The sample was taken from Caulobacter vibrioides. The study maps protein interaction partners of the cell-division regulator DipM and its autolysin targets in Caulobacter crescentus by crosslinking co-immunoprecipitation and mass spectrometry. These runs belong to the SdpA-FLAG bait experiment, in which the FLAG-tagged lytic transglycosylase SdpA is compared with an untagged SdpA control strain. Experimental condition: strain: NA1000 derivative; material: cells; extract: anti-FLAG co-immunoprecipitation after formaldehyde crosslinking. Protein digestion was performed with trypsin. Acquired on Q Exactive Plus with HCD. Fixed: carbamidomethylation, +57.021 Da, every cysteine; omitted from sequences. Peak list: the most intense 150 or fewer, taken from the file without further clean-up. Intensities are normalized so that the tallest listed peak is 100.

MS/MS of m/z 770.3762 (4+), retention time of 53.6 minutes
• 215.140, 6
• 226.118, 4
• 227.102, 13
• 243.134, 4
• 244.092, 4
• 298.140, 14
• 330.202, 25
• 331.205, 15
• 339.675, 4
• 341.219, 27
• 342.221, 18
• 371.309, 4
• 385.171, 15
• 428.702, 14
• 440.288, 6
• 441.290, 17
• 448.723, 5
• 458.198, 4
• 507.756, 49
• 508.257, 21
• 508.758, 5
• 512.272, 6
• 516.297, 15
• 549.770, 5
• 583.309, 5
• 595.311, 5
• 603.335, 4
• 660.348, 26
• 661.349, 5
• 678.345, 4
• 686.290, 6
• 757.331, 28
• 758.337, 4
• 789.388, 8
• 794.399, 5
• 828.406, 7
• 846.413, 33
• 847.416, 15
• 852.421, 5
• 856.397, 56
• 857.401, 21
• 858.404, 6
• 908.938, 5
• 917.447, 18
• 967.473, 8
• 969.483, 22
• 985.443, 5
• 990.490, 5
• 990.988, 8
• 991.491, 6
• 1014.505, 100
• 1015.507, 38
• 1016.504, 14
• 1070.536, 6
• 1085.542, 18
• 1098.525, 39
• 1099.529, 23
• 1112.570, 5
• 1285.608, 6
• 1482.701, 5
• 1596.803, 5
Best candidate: GERDPMAVIEPEASPLTAEAPAGEGSPMLR
Estimated confidence: 99%
Precursor mass error: -1.3 ppm | Matched intensity: 81% | Source protein: DUF4167 domain-containing protein (CCNA_00920, A0A0H3C6N5) | Location: 272-301 | Organism: Caulobacter vibrioides | Order not fixed by the main ion series: G1-D4, P5-M6, P11-S14, P15-T17, A18-E19, P27-R30
Assignments: 516.297 (y4) | 603.335 (y5) | 660.348 (y6) | 789.388 (y7) | 846.413 (y8) | 917.447 (y9) | 1014.505 (y10) | 507.756 (y10(2+)) | 1085.542 (y11) | 1285.608 (y13) | 1596.803 (y16) | 990.988 (y20(2+)) | 458.198 (b4) | 686.290 (b6) | 757.331 (b7) | 856.397 (b8) | 428.702 (b8(2+)) | 969.483 (b9) | 1098.525 (b10) | 549.770 (b10(2+)) | 1482.701 (b14) | 828.406 (y8-H2O) | 1070.536 (a10) | 215.140 (internal LT) | 226.118 (internal PAG) | 227.102 (internal EP) | 243.134 (internal IE) | 244.092 (internal GEG) | 298.140 (internal PEA) | 385.171 (internal PEAS) | 512.272 (internal PLTAE) | 583.309 (internal PLTAEA) | 595.311 (internal PEASPL) | 508.257 (y10(2+) isotope) | 508.758 (y10(2+) 2nd isotope) | 661.349 (y6 isotope) | 758.337 (b7 isotope) | 847.416 (y8 isotope) | 857.401 (b8 isotope) | 858.404 (b8 2nd isotope) | 991.491 (y20(2+) isotope) | 1015.507 (y10 isotope) | 1016.504 (y10 2nd isotope) | 1099.529 (b10 isotope)